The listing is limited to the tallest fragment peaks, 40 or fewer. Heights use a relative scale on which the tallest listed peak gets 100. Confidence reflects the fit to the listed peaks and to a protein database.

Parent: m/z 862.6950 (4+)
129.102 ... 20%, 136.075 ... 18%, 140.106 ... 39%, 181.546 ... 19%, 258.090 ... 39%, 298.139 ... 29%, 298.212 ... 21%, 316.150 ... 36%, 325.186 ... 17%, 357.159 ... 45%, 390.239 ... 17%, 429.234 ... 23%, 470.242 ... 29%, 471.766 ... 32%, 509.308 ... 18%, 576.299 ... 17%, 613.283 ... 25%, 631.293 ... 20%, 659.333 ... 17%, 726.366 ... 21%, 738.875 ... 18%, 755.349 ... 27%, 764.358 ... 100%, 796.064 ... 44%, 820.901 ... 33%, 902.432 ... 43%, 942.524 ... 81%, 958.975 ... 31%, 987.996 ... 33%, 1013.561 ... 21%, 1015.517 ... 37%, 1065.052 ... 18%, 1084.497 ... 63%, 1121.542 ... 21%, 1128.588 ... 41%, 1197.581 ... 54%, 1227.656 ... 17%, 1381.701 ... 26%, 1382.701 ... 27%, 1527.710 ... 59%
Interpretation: NHEEEVKGLQAQIASSGLTVEVDAPK[+56.0262]SQDLAK
Estimated probability: 0.30
Could also be: NHEEEVKGLQAQIASSGLTVEVDAPKSQDLAK[+56.0262] (prob. 0.05); other (prob. 0.65)
Observed mass: 3446.751 Da
Interpreted peaks (best match): y_1-18 (129.102); y_4-17 (429.234); y_8(2+) (471.766); b_13(2+) (738.875); y_8 (942.524); b_19-18(2+) (987.996); y_9 (1013.561); y_10 (1128.588); y_11 (1227.656)

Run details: The study's record names Escherichia coli and Homo sapiens. Sample conditions: strain: A549; material: cells; treatment: 4% formaldehyde fixation; dose: 1 mM labeling reagent; time: 30 min labeling; medium: Ham's F-12K with 10% FBS. Protease used: trypsin. The instrument in this experiment was Orbitrap Eclipse; ions were fragmented by HCD.